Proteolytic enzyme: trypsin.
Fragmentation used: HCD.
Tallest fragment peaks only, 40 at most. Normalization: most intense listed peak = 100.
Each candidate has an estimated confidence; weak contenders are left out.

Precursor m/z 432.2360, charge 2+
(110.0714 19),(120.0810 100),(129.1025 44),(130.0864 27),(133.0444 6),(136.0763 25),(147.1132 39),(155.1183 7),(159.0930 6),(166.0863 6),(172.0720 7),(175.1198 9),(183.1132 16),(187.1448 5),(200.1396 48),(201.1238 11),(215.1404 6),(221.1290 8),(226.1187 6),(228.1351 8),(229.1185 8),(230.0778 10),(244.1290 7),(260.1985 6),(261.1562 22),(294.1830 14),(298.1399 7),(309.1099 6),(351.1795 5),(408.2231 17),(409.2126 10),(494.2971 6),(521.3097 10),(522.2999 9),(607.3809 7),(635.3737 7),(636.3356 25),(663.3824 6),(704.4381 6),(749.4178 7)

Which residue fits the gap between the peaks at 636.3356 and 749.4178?
Here the gap is 113.0822, a match for leucine or isoleucine (L/I) with its residue mass of 113.0841.

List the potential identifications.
{"NLDLFNK": "high"}

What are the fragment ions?
| m/z | ion |
|---|---|
| 147.1132 | y1+ |
| 261.1562 | y2+ |
| 408.2231 | y3+ |
| 521.3097 | y4+ |
| 636.3356 | y5+ |
| 749.4178 | y6+ |
| 228.1351 | b2+ |
| 129.1025 | y1-H2O+ |
| 130.0864 | y1-NH3+ |
| 244.1290 | y2-NH3+ |
| 200.1396 | a2+ |
| 201.1238 | int. LD-CO |
| 229.1185 | int. LD |
| 120.0810 | imm. F |

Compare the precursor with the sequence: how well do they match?
Calculation gives m/z 432.2347, hence an error of +3.0 ppm.